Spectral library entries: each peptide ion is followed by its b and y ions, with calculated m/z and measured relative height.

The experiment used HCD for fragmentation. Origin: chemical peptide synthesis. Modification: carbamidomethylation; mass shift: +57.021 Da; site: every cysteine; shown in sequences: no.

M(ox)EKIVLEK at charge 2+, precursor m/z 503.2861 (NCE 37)
peak_mz = 147.113; relInt = 1000; assignment = y1 / peak_mz = 276.155; relInt = 105; assignment = y2 / peak_mz = 389.239; relInt = 112; assignment = y3 / peak_mz = 488.308; relInt = 75; assignment = y4 / peak_mz = 518.264; relInt = 122; assignment = b4
peak_mz = 601.392; relInt = 95; assignment = y5 / peak_mz = 617.333; relInt = 111; assignment = b5 / peak_mz = 729.487; relInt = 53; assignment = y6 / peak_mz = 859.459; relInt = 89; assignment = b7

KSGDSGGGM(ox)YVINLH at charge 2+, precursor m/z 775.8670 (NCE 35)
peak_mz = 156.077; relInt = 1000; assignment = y1 / peak_mz = 216.134; relInt = 27; assignment = b2 / peak_mz = 269.161; relInt = 180; assignment = y2 / peak_mz = 273.156; relInt = 11; assignment = b3 / peak_mz = 383.204; relInt = 148; assignment = y3
peak_mz = 388.183; relInt = 64; assignment = b4 / peak_mz = 397.161; relInt = 46; assignment = b9²⁺ / peak_mz = 475.215; relInt = 16; assignment = b5 / peak_mz = 478.693; relInt = 42; assignment = b10²⁺ / peak_mz = 496.288; relInt = 103; assignment = y4
peak_mz = 528.227; relInt = 25; assignment = b11²⁺ / peak_mz = 532.236; relInt = 15; assignment = b6 / peak_mz = 584.769; relInt = 6; assignment = b12²⁺ / peak_mz = 589.258; relInt = 17; assignment = b7 / peak_mz = 595.356; relInt = 20; assignment = y5
peak_mz = 646.279; relInt = 36; assignment = b8 / peak_mz = 698.332; relInt = 9; assignment = b14²⁺ / peak_mz = 793.315; relInt = 75; assignment = b9 / peak_mz = 956.378; relInt = 89; assignment = b10 / peak_mz = 1019.498; relInt = 9; assignment = y9
peak_mz = 1055.446; relInt = 74; assignment = b11 / peak_mz = 1076.519; relInt = 11; assignment = y10 / peak_mz = 1163.551; relInt = 8; assignment = y11 / peak_mz = 1168.530; relInt = 26; assignment = b12 / peak_mz = 1282.573; relInt = 22; assignment = b13

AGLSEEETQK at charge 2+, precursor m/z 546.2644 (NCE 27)
peak_mz = 129.066; relInt = 54; assignment = b2 / peak_mz = 147.113; relInt = 65; assignment = y1 / peak_mz = 242.150; relInt = 197; assignment = b3 / peak_mz = 275.171; relInt = 25; assignment = y2 / peak_mz = 329.182; relInt = 95; assignment = b4
peak_mz = 376.219; relInt = 84; assignment = y3 / peak_mz = 425.693; relInt = 58; assignment = y7²⁺ / peak_mz = 458.225; relInt = 28; assignment = b5 / peak_mz = 482.235; relInt = 232; assignment = y8²⁺ / peak_mz = 505.262; relInt = 86; assignment = y4
peak_mz = 510.746; relInt = 61; assignment = y9²⁺ / peak_mz = 587.267; relInt = 21; assignment = b6 / peak_mz = 634.304; relInt = 215; assignment = y5 / peak_mz = 716.310; relInt = 14; assignment = b7 / peak_mz = 763.347; relInt = 305; assignment = y6
peak_mz = 817.357; relInt = 11; assignment = b8 / peak_mz = 850.379; relInt = 1000; assignment = y7 / peak_mz = 945.416; relInt = 21; assignment = b9 / peak_mz = 963.463; relInt = 65; assignment = y8 / peak_mz = 1020.484; relInt = 64; assignment = y9

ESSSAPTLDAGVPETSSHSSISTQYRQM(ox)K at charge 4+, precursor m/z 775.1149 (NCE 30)
peak_mz = 147.113; relInt = 40; assignment = y1 / peak_mz = 217.082; relInt = 57; assignment = b2 / peak_mz = 294.148; relInt = 28; assignment = y2 / peak_mz = 304.114; relInt = 25; assignment = b3 / peak_mz = 462.183; relInt = 77; assignment = b5
peak_mz = 578.308; relInt = 29; assignment = y4 / peak_mz = 586.281; relInt = 44; assignment = y15³⁺ / peak_mz = 661.646; relInt = 258; assignment = y17³⁺ / peak_mz = 672.832; relInt = 47; assignment = y11²⁺ / peak_mz = 737.355; relInt = 32; assignment = y20³⁺
peak_mz = 741.362; relInt = 111; assignment = y12²⁺ / peak_mz = 741.371; relInt = 111; assignment = y5 / peak_mz = 775.697; relInt = 47; assignment = y21³⁺ / peak_mz = 784.878; relInt = 31; assignment = y13²⁺ / peak_mz = 828.394; relInt = 71; assignment = y14²⁺
peak_mz = 869.430; relInt = 38; assignment = y6 / peak_mz = 878.918; relInt = 141; assignment = y15²⁺ / peak_mz = 879.426; relInt = 275; assignment = y24³⁺ / peak_mz = 888.395; relInt = 30; assignment = b9 / peak_mz = 935.437; relInt = 24; assignment = b27³⁺
peak_mz = 943.439; relInt = 65; assignment = y16²⁺ / peak_mz = 984.449; relInt = 49; assignment = b28³⁺ / peak_mz = 991.965; relInt = 1000; assignment = y17²⁺ / peak_mz = 1016.453; relInt = 74; assignment = b11 / peak_mz = 1041.500; relInt = 72; assignment = y18²⁺
peak_mz = 1057.510; relInt = 85; assignment = y8 / peak_mz = 1070.010; relInt = 117; assignment = y19²⁺ / peak_mz = 1105.529; relInt = 76; assignment = y20²⁺ / peak_mz = 1163.042; relInt = 103; assignment = y21²⁺ / peak_mz = 1170.594; relInt = 30; assignment = y9
peak_mz = 1219.584; relInt = 62; assignment = y22²⁺ / peak_mz = 1257.626; relInt = 28; assignment = y10 / peak_mz = 1270.108; relInt = 28; assignment = y23²⁺ / peak_mz = 1344.658; relInt = 53; assignment = y11 / peak_mz = 1481.717; relInt = 35; assignment = y12

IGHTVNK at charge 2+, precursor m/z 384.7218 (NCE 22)
peak_mz = 147.113; relInt = 125; assignment = y1 / peak_mz = 171.113; relInt = 40; assignment = b2 / peak_mz = 261.156; relInt = 93; assignment = y2 / peak_mz = 299.669; relInt = 1000; assignment = y5²⁺ / peak_mz = 308.172; relInt = 127; assignment = b3
peak_mz = 328.180; relInt = 624; assignment = y6²⁺ / peak_mz = 360.224; relInt = 34; assignment = y3 / peak_mz = 409.219; relInt = 31; assignment = b4 / peak_mz = 461.272; relInt = 274; assignment = y4 / peak_mz = 598.331; relInt = 167; assignment = y5
peak_mz = 622.331; relInt = 54; assignment = b6 / peak_mz = 655.352; relInt = 402; assignment = y6

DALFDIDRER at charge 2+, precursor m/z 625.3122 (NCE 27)
peak_mz = 175.119; relInt = 166; assignment = y1 / peak_mz = 187.071; relInt = 82; assignment = b2 / peak_mz = 300.155; relInt = 175; assignment = b3 / peak_mz = 304.162; relInt = 34; assignment = y2 / peak_mz = 344.690; relInt = 426; assignment = y5²⁺
peak_mz = 402.204; relInt = 33; assignment = y6²⁺ / peak_mz = 447.224; relInt = 39; assignment = b4 / peak_mz = 460.263; relInt = 278; assignment = y3 / peak_mz = 475.738; relInt = 68; assignment = y7²⁺ / peak_mz = 532.280; relInt = 87; assignment = y8²⁺
peak_mz = 562.251; relInt = 59; assignment = b5 / peak_mz = 567.799; relInt = 1000; assignment = y9²⁺ / peak_mz = 575.290; relInt = 14; assignment = y4 / peak_mz = 675.335; relInt = 36; assignment = b6 / peak_mz = 688.374; relInt = 54; assignment = y5
peak_mz = 790.362; relInt = 52; assignment = b7 / peak_mz = 803.401; relInt = 31; assignment = y6 / peak_mz = 946.463; relInt = 19; assignment = b8 / peak_mz = 950.469; relInt = 27; assignment = y7 / peak_mz = 1063.553; relInt = 5; assignment = y8
peak_mz = 1075.505; relInt = 95; assignment = b9